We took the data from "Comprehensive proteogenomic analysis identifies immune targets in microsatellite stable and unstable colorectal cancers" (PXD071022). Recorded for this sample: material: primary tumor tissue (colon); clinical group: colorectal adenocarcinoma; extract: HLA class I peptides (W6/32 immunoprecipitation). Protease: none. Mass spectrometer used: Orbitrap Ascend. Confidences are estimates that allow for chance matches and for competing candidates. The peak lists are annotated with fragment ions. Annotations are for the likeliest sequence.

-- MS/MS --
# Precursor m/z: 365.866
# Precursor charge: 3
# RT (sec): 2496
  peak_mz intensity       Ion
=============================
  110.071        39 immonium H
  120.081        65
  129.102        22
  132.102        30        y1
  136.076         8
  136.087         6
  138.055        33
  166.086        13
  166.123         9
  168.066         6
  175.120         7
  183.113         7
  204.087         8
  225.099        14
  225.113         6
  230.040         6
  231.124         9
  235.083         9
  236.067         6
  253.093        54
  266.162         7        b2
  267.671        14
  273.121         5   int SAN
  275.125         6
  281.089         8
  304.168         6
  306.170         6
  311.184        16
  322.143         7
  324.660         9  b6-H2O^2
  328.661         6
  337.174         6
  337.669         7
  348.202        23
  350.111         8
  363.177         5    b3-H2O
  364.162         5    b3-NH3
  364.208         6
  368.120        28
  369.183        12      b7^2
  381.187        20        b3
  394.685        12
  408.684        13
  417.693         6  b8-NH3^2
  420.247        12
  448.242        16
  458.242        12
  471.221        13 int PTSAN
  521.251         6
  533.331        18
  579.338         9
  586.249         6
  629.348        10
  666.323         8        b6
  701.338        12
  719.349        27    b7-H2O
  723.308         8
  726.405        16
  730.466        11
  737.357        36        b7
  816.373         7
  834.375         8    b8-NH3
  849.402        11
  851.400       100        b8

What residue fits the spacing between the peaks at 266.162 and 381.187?
Observed 115.025, residue mass 115.027, matched to aspartate (D).

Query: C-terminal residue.
Leucine or isoleucine (L/I).

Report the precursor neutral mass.
It comes to 1094.576 Da, via (m/z − 1.00728) × 3.

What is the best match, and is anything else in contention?
- KHDPTSANLL [confident]